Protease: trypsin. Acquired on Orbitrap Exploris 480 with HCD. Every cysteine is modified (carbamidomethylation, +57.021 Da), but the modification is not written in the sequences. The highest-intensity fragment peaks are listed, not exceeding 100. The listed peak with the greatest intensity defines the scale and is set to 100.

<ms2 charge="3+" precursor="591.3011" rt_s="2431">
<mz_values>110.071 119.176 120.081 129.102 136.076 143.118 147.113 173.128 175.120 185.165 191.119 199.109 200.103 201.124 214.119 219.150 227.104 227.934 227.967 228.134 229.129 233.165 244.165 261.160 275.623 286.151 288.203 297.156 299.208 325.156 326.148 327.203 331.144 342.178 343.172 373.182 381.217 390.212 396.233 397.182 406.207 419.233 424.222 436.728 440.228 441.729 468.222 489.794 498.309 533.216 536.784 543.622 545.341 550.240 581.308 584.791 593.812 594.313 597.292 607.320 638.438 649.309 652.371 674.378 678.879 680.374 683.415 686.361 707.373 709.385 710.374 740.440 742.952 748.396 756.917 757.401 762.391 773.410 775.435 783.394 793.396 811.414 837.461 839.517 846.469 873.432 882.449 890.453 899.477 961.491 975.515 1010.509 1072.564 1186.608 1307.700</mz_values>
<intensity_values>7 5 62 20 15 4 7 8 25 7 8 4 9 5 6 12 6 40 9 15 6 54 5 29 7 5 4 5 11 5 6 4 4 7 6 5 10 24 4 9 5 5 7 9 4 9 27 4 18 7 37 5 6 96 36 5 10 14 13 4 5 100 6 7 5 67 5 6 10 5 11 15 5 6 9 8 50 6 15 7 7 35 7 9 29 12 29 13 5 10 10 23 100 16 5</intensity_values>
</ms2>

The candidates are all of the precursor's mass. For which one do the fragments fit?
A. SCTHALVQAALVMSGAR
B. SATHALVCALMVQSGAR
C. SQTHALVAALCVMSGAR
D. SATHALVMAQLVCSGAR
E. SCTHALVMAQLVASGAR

Best fit: D
Matched b and y ions per candidate: 2 for A, 6 for B, 2 for C, 18 for D and 2 for E.

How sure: 90%
Ions assigned: {"y6": 649.309, "y5": 550.240, "b7": 680.374, "y7": 762.391, "b6": 581.308, "b8": 811.414, "b9": 882.449, "b5": 468.222, "y1": 175.120, "y4": 390.212, "b10": 1010.509, "y8": 890.453, "y8-17": 873.432, "y9": 961.491, "int. AQ": 200.103, "b4": 397.182, "b9^2+": 441.729, "y8-18^2+": 436.728, "immonium H": 110.071, "b8-18": 793.396, "y5-17": 533.216, "y5^2+": 275.623, "y2-17": 229.129, "y4-17": 373.182, "y6^2+": 325.156, "b8^2+": 406.207, "y3-17": 286.151, "int. MAQ": 331.144, "a5": 440.228}